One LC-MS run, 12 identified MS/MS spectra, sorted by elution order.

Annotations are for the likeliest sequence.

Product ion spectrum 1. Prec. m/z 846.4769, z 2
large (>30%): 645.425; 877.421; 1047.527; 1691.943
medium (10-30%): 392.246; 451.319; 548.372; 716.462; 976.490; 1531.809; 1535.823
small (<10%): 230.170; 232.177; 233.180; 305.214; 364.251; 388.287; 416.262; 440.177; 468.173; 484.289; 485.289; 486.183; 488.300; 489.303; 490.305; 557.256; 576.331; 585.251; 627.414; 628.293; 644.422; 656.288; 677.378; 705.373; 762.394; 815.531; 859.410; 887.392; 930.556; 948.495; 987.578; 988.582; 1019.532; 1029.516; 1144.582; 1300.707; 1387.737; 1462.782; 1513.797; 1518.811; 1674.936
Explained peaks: [(451.32, "y1 +K(tmtpro)"), (548.37, "y2 +P"), (645.43, "y3 +P"), (716.46, "y4 +A"), (815.53, "y5 +V"), (930.56, "y6 +D"), (987.58, "y7 +G"), (1300.71, "y10 +PSE"), (392.25, "b1 +(tmtpro)-S"), (489.30, "b2 +P"), (576.33, "b3 +S"), (705.37, "b4 +E"), (762.39, "b5 +G"), (877.42, "b6 +D"), (976.49, "b7 +V"), (1047.53, "b8 +A"), (1144.58, "b9 +P"), (627.41, "y3-H2O"), (485.29, "y7-H2O²⁺"), (859.41, "b6-H2O"), (1029.52, "b8-H2O"), (364.25, "a1"), (677.38, "a4"), (948.50, "a7"), (1019.53, "a8"), (1691.94, "precursor"), (486.18, "internal-PSEGD"), (585.25, "internal-PSEGDV"), (305.21, "whole tag"), (988.58, "y7 iso1")]
Ranked matches: {"(tmtpro)-SPSEGDVAPPK(tmtpro)": "99%"}

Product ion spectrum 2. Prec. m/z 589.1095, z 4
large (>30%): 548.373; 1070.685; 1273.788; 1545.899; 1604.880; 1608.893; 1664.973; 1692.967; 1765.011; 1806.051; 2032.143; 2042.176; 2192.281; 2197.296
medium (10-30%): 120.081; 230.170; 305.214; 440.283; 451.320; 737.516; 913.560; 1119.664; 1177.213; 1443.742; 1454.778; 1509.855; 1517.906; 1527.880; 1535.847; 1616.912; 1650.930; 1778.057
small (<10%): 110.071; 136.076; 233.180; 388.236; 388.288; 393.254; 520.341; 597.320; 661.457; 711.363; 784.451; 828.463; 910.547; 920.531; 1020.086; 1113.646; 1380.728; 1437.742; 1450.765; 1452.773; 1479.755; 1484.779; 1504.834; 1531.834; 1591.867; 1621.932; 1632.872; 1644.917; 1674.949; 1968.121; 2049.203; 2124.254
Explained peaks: [(451.32, "y1 +K(tmtpro)"), (548.37, "y2 +P"), (661.46, "y3 +L"), (1616.91, "y12"), (737.52, "b1 +(tmtpro)-K(tmtpro)"), (1273.79, "b6"), (1545.90, "b9 +QGS"), (1692.97, "b10 +F"), (1806.05, "b11 +L"), (1527.88, "b9-H2O"), (1674.95, "b10-H2O"), (1517.91, "a9"), (1664.97, "a10"), (1778.06, "a11"), (1177.21, "precursor²⁺"), (120.08, "imm. F"), (305.21, "whole tag")]
Ranked matches: {"(tmtpro)-K(tmtpro)PARPDQGSFLPK(tmtpro)": "99%"}

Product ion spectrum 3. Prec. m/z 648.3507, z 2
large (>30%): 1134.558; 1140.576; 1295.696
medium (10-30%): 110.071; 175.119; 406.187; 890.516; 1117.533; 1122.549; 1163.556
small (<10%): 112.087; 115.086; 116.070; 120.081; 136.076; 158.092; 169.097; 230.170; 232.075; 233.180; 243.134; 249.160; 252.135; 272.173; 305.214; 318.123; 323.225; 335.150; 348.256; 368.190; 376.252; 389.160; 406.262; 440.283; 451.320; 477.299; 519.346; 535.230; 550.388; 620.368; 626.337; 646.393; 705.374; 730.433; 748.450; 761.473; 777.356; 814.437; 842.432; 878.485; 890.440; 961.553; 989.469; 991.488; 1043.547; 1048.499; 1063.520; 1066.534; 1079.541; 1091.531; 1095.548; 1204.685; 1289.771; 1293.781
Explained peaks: [(175.12, "y1 +R"), (335.15, "y2 +C(cam)"), (406.19, "y3 +A"), (535.23, "y4 +E"), (777.36, "y6 +EI"), (890.44, "y7 +L"), (406.26, "b1 +(tmtpro)-T"), (519.35, "b2 +L"), (761.47, "b4 +EI"), (890.52, "b5 +E"), (961.55, "b6 +A"), (158.09, "y1-NH3"), (318.12, "y2-NH3"), (389.16, "y3-NH3"), (1295.70, "precursor"), (112.09, "imm. R-NH3"), (305.21, "whole tag")]
Ranked matches: {"(tmtpro)-TLEIEAC(cam)R": "90%"}

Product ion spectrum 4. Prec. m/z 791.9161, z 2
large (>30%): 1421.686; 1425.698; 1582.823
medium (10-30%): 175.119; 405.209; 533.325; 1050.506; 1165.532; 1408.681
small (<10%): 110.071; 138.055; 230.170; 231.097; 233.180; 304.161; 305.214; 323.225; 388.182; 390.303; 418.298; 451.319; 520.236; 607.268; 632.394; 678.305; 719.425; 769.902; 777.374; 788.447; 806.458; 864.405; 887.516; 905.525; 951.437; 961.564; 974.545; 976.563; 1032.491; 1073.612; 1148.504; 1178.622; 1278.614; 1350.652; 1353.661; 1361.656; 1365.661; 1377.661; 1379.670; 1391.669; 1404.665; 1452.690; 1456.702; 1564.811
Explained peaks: [(175.12, "y1 +R"), (304.16, "y2 +E"), (405.21, "y3 +T"), (520.24, "y4 +D"), (607.27, "y5 +S"), (678.31, "y6 +A"), (777.37, "y7 +V"), (864.41, "y8 +S"), (951.44, "y9 +S"), (1050.51, "y10 +V"), (1165.53, "y11 +D"), (418.30, "b1 +(tmtpro)-L"), (533.33, "b2 +D"), (632.39, "b3 +V"), (719.43, "b4 +S"), (806.46, "b5 +S"), (905.53, "b6 +V"), (976.56, "b7 +A"), (1178.62, "b9 +SD"), (388.18, "y3-NH3"), (1032.49, "y10-H2O"), (1148.50, "y11-NH3"), (788.45, "b5-H2O"), (887.52, "b6-H2O"), (390.30, "a1"), (1582.82, "precursor"), (305.21, "whole tag")]
Ranked matches: {"(tmtpro)-LDVSSVASDTER": "99%"}

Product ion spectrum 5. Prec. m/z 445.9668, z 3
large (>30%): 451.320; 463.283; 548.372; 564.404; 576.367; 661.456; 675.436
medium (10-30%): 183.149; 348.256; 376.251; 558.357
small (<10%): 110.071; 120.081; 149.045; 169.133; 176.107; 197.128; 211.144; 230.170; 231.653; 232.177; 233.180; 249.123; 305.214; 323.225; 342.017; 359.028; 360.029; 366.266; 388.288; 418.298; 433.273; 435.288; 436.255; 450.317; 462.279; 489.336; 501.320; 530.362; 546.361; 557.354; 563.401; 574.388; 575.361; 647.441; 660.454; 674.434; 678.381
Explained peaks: [(451.32, "y1 +K(tmtpro)"), (564.40, "y2 +L"), (661.46, "y3 +P"), (376.25, "b1 +(tmtpro)-A"), (463.28, "b2 +S"), (576.37, "b3 +I"), (675.44, "b4 +V"), (558.36, "b3-H2O"), (348.26, "a1"), (435.29, "a2"), (548.37, "a3"), (647.44, "a4"), (169.13, "internal-VP-CO"), (183.15, "internal-PL-CO"), (197.13, "internal-VP"), (211.14, "internal-PL"), (305.21, "whole tag")]
Ranked matches: {"(tmtpro)-ASIVPLK(tmtpro)": "98%"}

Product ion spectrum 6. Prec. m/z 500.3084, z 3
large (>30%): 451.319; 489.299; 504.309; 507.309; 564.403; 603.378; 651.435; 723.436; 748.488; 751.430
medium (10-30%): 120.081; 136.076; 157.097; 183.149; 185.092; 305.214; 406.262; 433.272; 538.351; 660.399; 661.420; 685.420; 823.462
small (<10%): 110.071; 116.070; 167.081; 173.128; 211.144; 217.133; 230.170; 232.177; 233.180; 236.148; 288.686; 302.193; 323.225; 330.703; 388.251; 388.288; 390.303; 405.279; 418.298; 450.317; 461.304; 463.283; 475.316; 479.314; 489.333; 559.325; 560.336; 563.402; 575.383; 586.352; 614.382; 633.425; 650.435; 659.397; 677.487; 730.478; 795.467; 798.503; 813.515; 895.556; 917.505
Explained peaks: [(451.32, "y1 +K(tmtpro)"), (564.40, "y2 +L"), (651.44, "y3 +S"), (748.49, "y4 +P"), (895.56, "y5 +F"), (406.26, "b1 +(tmtpro)-T"), (507.31, "b2 +T"), (751.43, "b4 +PF"), (633.43, "y3-H2O"), (730.48, "y4-H2O"), (489.30, "b2-H2O"), (586.35, "b3-H2O"), (917.51, "b6-H2O"), (479.31, "a2"), (723.44, "a4"), (157.10, "internal-PS-CO"), (167.08, "internal-PS-H2O"), (185.09, "internal-PS"), (120.08, "imm. F"), (305.21, "whole tag")]
Ranked matches: {"(tmtpro)-TTPFPSLK(tmtpro)": "99%"}
Apparently also in the isolation window: (tmtpro)-IGQGYLIK(tmtpro), 3+, precursor 500.65. Ions: b2 475.32, b3 603.38, b4 660.40, y3 677.49, b5 823.46

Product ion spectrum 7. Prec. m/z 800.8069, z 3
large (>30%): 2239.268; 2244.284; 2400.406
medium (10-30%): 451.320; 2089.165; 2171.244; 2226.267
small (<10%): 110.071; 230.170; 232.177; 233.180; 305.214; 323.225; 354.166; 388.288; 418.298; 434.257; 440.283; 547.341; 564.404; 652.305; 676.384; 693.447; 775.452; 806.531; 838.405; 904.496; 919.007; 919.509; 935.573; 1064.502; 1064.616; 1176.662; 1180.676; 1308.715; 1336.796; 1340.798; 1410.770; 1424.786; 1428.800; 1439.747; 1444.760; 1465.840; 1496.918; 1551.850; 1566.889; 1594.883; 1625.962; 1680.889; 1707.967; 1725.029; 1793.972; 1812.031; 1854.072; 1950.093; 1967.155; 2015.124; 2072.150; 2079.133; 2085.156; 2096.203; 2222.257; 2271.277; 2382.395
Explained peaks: [(451.32, "y1 +K(tmtpro)"), (564.40, "y2 +L"), (693.45, "y3 +E"), (806.53, "y4 +L"), (935.57, "y5 +E"), (1064.62, "y6 +E"), (1496.92, "y7 +K(tmtpro)"), (1625.96, "y8 +E"), (1725.03, "y9 +V"), (1854.07, "y10 +E"), (1967.16, "y11 +I"), (434.26, "b1 +(tmtpro)-E"), (547.34, "b2 +I"), (676.38, "b3 +E"), (775.45, "b4 +V"), (904.50, "b5 +E"), (1336.80, "b6 +K(tmtpro)"), (1465.84, "b7 +E"), (1594.88, "b8 +E"), (1707.97, "b9 +L"), (919.01, "b10²⁺ +E"), (1950.09, "b11 +L"), (1566.89, "a8"), (2400.41, "precursor"), (305.21, "whole tag"), (919.51, "b10²⁺ iso1")]
Ranked matches: {"(tmtpro)-EIEVEK(tmtpro)EELELK(tmtpro)": "99%"}

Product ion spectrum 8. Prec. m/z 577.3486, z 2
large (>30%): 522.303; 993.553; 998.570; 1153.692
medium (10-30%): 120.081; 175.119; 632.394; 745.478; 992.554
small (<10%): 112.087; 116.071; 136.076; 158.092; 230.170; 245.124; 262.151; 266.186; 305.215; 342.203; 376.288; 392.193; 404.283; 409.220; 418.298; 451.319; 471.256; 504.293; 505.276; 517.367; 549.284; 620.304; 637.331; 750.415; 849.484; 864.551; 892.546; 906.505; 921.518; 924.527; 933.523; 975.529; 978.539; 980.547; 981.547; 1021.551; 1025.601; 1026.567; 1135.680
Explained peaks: [(175.12, "y1 +R"), (262.15, "y2 +S"), (409.22, "y3 +F"), (522.30, "y4 +L"), (637.33, "y5 +D"), (750.42, "y6 +L"), (404.28, "b1 +(tmtpro)-V"), (517.37, "b2 +L"), (632.39, "b3 +D"), (745.48, "b4 +L"), (892.55, "b5 +F"), (158.09, "y1-NH3"), (245.12, "y2-NH3"), (392.19, "y3-NH3"), (504.29, "y4-H2O"), (505.28, "y4-NH3"), (620.30, "y5-NH3"), (376.29, "a1"), (864.55, "a5"), (1153.69, "precursor"), (342.20, "internal-LDL"), (112.09, "imm. R-NH3"), (120.08, "imm. F"), (305.22, "whole tag")]
Ranked matches: {"(tmtpro)-VLDLFSR": "99%"}

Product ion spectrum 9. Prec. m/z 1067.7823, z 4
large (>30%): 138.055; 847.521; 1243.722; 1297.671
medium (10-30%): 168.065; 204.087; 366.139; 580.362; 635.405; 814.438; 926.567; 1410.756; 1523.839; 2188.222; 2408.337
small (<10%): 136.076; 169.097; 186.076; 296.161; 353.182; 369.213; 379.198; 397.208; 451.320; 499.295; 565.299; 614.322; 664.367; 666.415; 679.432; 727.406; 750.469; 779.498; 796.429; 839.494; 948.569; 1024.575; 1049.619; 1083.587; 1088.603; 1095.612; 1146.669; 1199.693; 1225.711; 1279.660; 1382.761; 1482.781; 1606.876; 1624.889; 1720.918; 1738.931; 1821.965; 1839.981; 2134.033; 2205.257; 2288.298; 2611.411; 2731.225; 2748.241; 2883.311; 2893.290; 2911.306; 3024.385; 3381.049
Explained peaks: [(451.32, "y1 +K(tmtpro)"), (580.36, "y2 +E"), (679.43, "y3 +V"), (750.47, "y4 +A"), (847.52, "y5 +P"), (948.57, "y6 +T"), (1049.62, "y7 +T"), (1146.67, "y8 +P"), (1243.72, "y9 +P"), (499.30, "b2 +(tmtpro)-GH"), (614.32, "b3 +D"), (727.41, "b4 +L"), (814.44, "b5 +S"), (1024.58, "b7 +PL"), (1095.61, "b8 +A"), (1297.67, "b10 +SD"), (1410.76, "b11 +I"), (1523.84, "b12 +L"), (1624.89, "b13 +T"), (1738.93, "b14 +N"), (1839.98, "b15 +T"), (1225.71, "y9-H2O"), (796.43, "b5-H2O"), (1279.66, "b10-H2O"), (1606.88, "b13-H2O"), (1720.92, "b14-H2O"), (1821.97, "b15-H2O"), (2731.23, "b24-H2O"), (1382.76, "a11"), (169.10, "internal-PA"), (296.16, "internal-PPT"), (369.21, "internal-SPLA"), (397.21, "internal-PPTT"), (565.30, "internal-PPTTPA"), (136.08, "imm. Y")]
Ranked matches: {"(tmtpro)-GHDLSPLASDILTNTSGSM(ox)DEGDDYLPPTTPAVEK(tmtpro)": "99%"}

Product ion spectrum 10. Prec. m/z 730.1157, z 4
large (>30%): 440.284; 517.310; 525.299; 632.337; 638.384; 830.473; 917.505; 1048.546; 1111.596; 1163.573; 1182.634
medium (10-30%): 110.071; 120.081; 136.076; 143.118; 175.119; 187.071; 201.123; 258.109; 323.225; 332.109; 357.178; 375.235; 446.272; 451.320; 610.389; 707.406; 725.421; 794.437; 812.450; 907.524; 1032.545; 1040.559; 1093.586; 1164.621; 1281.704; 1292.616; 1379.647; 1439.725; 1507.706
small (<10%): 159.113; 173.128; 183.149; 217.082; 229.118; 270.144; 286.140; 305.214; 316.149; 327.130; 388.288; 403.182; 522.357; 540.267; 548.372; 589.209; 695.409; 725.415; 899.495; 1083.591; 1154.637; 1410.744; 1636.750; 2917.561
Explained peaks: [(175.12, "y1 +R"), (375.24, "y3 +SL"), (446.27, "y4 +A"), (517.31, "y5 +A"), (632.34, "y6 +D"), (830.47, "y8 +VV"), (917.51, "y9 +S"), (1048.55, "y10 +M"), (1163.57, "y11 +D"), (1292.62, "y12 +E"), (1379.65, "y13 +S"), (1507.71, "y15 +GA"), (1636.75, "y16 +E"), (525.30, "b2 +(tmtpro)-YG"), (638.38, "b3 +I"), (725.42, "b4 +S"), (812.45, "b5 +S"), (1040.56, "b7 +LD"), (1111.60, "b8 +A"), (1182.63, "b9 +A"), (1281.70, "b10 +V"), (1410.74, "b11 +E"), (899.50, "y9-H2O"), (707.41, "b4-H2O"), (794.44, "b5-H2O"), (907.52, "b6-H2O"), (1093.59, "b8-H2O"), (1164.62, "b9-H2O"), (440.28, "a1"), (610.39, "a3"), (1154.64, "a9"), (173.13, "internal-IS-CO"), (187.07, "internal-DA"), (201.12, "internal-IS"), (217.08, "internal-SE"), (229.12, "internal-LD"), (258.11, "internal-DAA"), (286.14, "internal-VEG"), (316.15, "internal-SLD"), (332.11, "internal-SED"), (357.18, "internal-DAAV"), (403.18, "internal-SSLD"), (136.08, "imm. Y"), (305.21, "whole tag")]
Ranked matches: {"(tmtpro)-YGISSLDAAVEGASEDMSVVDAASLR": "99%"}

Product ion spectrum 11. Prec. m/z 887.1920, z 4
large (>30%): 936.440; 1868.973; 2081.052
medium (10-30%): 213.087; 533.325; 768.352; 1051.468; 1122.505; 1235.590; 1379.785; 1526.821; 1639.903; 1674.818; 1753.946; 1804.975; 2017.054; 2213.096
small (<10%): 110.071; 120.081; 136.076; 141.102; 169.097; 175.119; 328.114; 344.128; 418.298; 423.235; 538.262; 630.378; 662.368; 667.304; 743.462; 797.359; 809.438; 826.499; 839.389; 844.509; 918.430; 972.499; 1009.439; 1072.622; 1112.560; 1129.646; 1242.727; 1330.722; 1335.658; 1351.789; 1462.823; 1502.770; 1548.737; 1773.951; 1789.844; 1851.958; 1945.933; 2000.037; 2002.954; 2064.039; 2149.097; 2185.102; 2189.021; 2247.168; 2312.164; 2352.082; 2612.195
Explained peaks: [(175.12, "y1 +R"), (423.24, "y3 +TF"), (538.26, "y4 +D"), (667.30, "y5 +E"), (768.35, "y6 +T"), (839.39, "y7 +A"), (936.44, "y8 +P"), (1051.47, "y9 +D"), (1122.51, "y10 +A"), (1235.59, "y11 +L"), (418.30, "b1 +(tmtpro)-I"), (533.33, "b2 +D"), (630.38, "b3 +P"), (743.46, "b4 +L"), (844.51, "b5 +T"), (1072.62, "b7 +LD"), (1129.65, "b8 +G"), (1242.73, "b9 +L"), (1379.79, "b10 +H"), (1526.82, "b11 +M(ox)"), (1639.90, "b12 +L"), (1753.95, "b13 +N"), (1868.97, "b14 +D"), (2081.05, "b16 +PD"), (918.43, "y8-H2O"), (826.50, "b5-H2O"), (1462.82, "b11-CH4SO"), (1804.98, "b14-CH4SO"), (1851.96, "b14-NH3"), (2017.05, "b16-CH4SO"), (2064.04, "b16-NH3"), (2247.17, "b18-CH4SO"), (1351.79, "a10"), (141.10, "internal-PA-CO"), (169.10, "internal-PA"), (213.09, "internal-DP"), (328.11, "internal-DPD"), (344.13, "internal-PDM"), (110.07, "imm. H"), (120.08, "imm. F")]
Ranked matches: {"(tmtpro)-IDPLTLDGLHM(ox)LNDPDMVLADPATEDTFR": "99%"}

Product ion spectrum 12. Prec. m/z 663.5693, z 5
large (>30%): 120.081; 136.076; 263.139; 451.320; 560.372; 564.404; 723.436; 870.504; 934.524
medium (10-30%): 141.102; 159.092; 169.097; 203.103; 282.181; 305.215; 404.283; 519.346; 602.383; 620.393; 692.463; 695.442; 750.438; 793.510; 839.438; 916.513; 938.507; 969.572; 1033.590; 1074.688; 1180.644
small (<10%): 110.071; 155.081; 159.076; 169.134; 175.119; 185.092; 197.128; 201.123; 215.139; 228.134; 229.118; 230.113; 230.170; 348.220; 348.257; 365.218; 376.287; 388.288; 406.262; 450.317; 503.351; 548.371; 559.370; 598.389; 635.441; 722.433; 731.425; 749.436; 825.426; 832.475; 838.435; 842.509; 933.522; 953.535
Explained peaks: [(451.32, "y1 +K(tmtpro)"), (564.40, "y2 +L"), (635.44, "y3 +A"), (692.46, "y4 +G"), (793.51, "y5 +T"), (1074.69, "y8 +PAI"), (404.28, "b1 +(tmtpro)-V"), (503.35, "b2 +V"), (560.37, "b3 +G"), (723.44, "b4 +Y"), (870.50, "b5 +F"), (969.57, "b6 +V"), (376.29, "a1"), (695.44, "a4"), (842.51, "a5"), (141.10, "internal-PA-CO"), (155.08, "internal-GP"), (159.08, "internal-TG"), (169.10, "internal-PA"), (169.13, "internal-PV-CO"), (197.13, "internal-PV"), (215.14, "internal-IT"), (228.13, "internal-GIG"), (230.11, "internal-TGA"), (282.18, "internal-PAI"), (365.22, "internal-PVPA"), (120.08, "imm. F"), (136.08, "imm. Y"), (305.22, "whole tag")]
Ranked matches: {"(tmtpro)-VVGYFVSGC(cam)DPAIM(ox)GIGPVPAITGALK(tmtpro)": "90%"}

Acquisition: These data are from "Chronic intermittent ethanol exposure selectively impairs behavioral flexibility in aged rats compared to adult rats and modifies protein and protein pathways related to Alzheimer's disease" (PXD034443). Source organism: Rattus norvegicus. Cleaved with trypsin. The experiment used Q Exactive HF as its mass spectrometer.